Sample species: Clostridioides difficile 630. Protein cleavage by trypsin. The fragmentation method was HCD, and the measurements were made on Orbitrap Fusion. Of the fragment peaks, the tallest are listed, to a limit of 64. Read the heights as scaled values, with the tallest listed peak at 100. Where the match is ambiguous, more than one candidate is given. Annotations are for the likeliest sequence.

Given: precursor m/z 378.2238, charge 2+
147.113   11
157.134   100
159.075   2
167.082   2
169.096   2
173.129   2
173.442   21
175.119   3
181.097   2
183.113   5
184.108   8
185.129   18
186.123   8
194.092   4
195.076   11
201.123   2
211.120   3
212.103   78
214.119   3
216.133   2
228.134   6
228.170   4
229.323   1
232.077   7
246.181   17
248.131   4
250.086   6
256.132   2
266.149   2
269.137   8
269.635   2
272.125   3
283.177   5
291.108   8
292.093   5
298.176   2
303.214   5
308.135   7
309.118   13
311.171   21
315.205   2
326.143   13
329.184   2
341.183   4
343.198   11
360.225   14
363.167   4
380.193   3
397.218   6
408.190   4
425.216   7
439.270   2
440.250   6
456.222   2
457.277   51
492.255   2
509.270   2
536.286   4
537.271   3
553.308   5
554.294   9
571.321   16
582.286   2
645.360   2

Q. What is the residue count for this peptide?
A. 7 residues.

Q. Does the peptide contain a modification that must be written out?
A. No modifications to list.

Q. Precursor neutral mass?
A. Evaluating 2 × (m/z − 1.00728) gives 754.433 Da.

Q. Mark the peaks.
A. y1 (147.113); y2 (246.181); y3 (360.225); y4 (457.277); y5 (571.321); b2 (185.129); y2-18 (228.170); y3-17 (343.198); y4-18 (439.270); y4-17 (440.250); y5-17 (554.294); b5-18 (492.255); a2 (157.134); internal NP-28 (184.108); internal NV-28 (186.123); internal NP (212.103); internal NV (214.119); internal LN (228.134); internal PNV (311.171); internal NPN (326.143); internal NPNV (425.216)

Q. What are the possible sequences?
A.
* ALNPNVK [0.98]

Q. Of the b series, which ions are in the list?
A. b2.

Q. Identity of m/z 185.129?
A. Ion: b2. m/z: 185.129. Corresponds to the first 2 residues (AL), charge 1+.